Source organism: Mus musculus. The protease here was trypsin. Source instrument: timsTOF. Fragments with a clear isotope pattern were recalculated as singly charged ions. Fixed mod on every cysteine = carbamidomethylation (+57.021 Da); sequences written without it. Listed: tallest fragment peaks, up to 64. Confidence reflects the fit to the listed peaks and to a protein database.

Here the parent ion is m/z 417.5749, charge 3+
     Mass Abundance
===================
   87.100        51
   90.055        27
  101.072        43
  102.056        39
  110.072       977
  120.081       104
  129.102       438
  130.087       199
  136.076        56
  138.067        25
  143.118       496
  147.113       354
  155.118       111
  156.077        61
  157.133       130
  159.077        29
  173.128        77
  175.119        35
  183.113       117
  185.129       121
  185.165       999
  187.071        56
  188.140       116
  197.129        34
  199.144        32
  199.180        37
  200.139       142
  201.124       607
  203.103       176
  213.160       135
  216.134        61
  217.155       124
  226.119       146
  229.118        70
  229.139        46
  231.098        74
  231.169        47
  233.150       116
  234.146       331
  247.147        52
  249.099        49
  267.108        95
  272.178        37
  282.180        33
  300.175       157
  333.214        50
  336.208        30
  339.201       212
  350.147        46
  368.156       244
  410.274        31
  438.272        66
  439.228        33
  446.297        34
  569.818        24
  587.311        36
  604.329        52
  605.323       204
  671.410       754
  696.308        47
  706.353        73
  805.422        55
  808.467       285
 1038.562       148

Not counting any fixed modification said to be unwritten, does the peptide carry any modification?
No, none.

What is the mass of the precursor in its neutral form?
1249.703 Da, found by subtracting 1.00728 from the m/z and multiplying the difference by 3.

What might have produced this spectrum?
LVTEHPQLVSK
Certainty: secure

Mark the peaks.
147.113 is y1, 234.146 is y2, 333.214 is y3, 446.297 is y4, 671.410 is y6, 336.208 is y6^2+, 808.467 is y7, 1038.562 is y9, 213.160 is b2, 805.422 is b7, 129.102 is y1-H2O, 130.087 is y1-NH3, 216.134 is y2-H2O, 185.165 is a2, 173.128 is int VT-CO, 183.113 is int VT-H2O, 201.124 is int VT, 203.103 is int TE-CO, 226.119 is int PQ, 231.098 is int TE, 249.099 is int EH-H2O, 267.108 is int EH, 339.201 is int PQL, 350.147 is int TEH-H2O, 368.156 is int TEH, 438.272 is int PQLV, 101.072 is imm(Q), 102.056 is imm(E), 110.072 is imm(H)